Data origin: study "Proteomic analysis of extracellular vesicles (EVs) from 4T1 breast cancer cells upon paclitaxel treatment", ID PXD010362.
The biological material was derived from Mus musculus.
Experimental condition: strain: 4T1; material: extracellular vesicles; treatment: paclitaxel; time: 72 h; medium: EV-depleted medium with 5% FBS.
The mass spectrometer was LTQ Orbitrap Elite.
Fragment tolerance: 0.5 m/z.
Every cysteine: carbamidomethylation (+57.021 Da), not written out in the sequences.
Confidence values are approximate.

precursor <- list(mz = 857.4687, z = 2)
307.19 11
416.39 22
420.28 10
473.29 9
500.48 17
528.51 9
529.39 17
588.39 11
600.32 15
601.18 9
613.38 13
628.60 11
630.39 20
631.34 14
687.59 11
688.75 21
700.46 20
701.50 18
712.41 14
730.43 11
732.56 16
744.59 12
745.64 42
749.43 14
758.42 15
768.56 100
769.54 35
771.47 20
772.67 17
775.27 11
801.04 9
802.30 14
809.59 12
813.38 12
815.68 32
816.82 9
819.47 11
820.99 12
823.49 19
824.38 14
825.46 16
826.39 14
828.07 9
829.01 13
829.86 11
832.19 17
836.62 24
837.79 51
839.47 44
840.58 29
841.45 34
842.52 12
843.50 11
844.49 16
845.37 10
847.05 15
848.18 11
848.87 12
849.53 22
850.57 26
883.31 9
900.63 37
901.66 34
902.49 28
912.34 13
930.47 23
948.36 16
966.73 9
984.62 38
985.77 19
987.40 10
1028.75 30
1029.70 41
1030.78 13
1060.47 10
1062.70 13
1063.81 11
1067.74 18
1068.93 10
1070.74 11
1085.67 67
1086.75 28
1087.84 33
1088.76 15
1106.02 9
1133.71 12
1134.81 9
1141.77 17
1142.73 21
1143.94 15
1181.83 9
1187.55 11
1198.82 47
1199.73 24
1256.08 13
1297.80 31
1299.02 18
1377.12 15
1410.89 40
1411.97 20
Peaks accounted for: -
Proposed peptides: unknown
Precursor neutral mass: 1712.923 Da